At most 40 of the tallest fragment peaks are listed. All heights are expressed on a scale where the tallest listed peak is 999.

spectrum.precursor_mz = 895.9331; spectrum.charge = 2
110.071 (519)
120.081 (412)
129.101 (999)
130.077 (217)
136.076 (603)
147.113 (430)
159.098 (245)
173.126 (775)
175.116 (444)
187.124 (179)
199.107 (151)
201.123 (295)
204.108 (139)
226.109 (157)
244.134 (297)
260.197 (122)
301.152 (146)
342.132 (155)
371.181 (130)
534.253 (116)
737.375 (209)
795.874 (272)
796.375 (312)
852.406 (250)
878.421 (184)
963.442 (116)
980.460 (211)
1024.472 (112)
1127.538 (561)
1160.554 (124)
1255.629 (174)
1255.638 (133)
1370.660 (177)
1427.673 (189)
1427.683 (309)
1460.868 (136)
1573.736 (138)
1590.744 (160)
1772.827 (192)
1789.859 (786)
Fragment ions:
| m/z | ion |
|---|---|
| 147.113 | y1 +K |
| 260.197 | y2 +L |
| 737.375 | y6 |
| 852.406 | y7 +D |
| 980.460 | y8 +Q |
| 1127.538 | y9 +F |
| 1255.629 | y10 +K |
| 1370.660 | y11 +N[+0.9840] |
| 1427.683 | y12 +G |
| 1590.744 | y13 +Y |
| 795.874 | y13^2+ |
| 201.123 | b2 +SI |
| 129.101 | y1-18 |
| 963.442 | y8-17 |
| 173.126 | a2 |
| 301.152 | GN[+0.9840]K internal |
| 120.081 | Imm-F |
| 136.076 | Imm-Y |
| 796.375 | y13^2+ isotope |
Best candidate: SIYGN[+0.9840]KFQDENFSLK
Assignment confidence: 99%
Modifications: deamidation on N5; Error: -0.4 ppm; Bonds covered: 10 of 14; Protein match: Peptidyl-prolyl cis-trans isomerase (CYPA, A0AAD8FV36)

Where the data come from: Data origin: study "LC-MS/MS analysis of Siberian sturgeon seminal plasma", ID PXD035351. Derived from Acipenser baerii. Proteomic characterisation of seminal plasma from mature male Siberian sturgeon after hormone-induced spermiation, combining gel-free LC-MS/MS with 2DE and blue native/SDS-PAGE. There are no experimental groups; six males were sampled and each sample was acquired over several MS1 scan ranges. Recorded for this sample: material: seminal plasma; treatment: LH-RH injection. Proteins were subjected to digestion with trypsin. Instrument = Orbitrap Exploris 480.